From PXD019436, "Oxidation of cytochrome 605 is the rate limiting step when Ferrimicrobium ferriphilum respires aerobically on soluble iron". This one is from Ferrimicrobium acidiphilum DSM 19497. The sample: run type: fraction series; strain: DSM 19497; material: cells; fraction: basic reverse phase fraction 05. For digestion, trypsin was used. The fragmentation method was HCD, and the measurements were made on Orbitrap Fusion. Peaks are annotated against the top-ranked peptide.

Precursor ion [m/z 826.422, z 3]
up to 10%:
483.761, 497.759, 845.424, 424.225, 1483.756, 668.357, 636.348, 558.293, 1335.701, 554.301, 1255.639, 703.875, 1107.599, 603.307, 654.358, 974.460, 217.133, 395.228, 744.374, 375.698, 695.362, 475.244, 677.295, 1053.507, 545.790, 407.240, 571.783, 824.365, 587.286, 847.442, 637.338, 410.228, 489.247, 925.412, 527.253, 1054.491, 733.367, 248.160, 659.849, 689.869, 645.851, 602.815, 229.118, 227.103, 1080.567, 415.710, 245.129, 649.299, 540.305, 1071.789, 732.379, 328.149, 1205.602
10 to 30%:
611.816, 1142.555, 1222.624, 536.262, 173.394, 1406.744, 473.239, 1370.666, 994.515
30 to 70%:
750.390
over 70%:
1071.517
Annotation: y8+ 1071.517 | b7+ 750.390 | b11++ 611.816 | y9+ 1142.555 | b11+ 1222.624 | y8++ 536.262 | b13+ 1406.744 | PFLD internal 473.239 | y11+ 1370.666 | b9+ 994.515 | b9++ 497.759 | y6+ 845.424 | b8++ 424.225 | y12+ 1483.756 | b12++ 668.357 | b6+ 636.348 | y4+ 558.293 | b12+ 1335.701 | b10++ 554.301 | y10+ 1255.639 | b13++ 703.875 | b10+ 1107.599 | b11-NH3++ 603.307 | y7+ 974.460 | PF-CO internal 217.133 | y3+ 395.228 | y5+ 744.374 | b7++ 375.698 | b13-NH3++ 695.362 | PETWY internal 677.295 | y8-H2O+ 1053.507 | b10-NH3++ 545.790 | b4+ 407.240 | y9++ 571.783 | PETWYF internal 824.365 | b8+ 847.442 | b9-NH3++ 489.247 | y8-H2O++ 527.253 | y8-NH3+ 1054.491 | b7-NH3+ 733.367 | y2+ 248.160 | b12-NH3++ 659.849 | b11-H2O++ 602.815 | LD internal 229.118 | PE internal 227.103 | b8-NH3++ 415.710 | PF internal 245.129 | b7-H2O+ 732.379 | PET internal 328.149 | b11-NH3+ 1205.602
Candidate: LHGVTQNPFLDLAPETWYFTK, probability 0.99
Molecular formula: C118H169N27O32 | Matched intensity: 90% | Bonds covered: 15 of 20 | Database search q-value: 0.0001 | Protein match: Bacterial extracellular solute-binding protein (FEAC_09250, A0A0D8FVB3) | Residues the ladder does not order: L1-V4, T5-Q6, T20-K21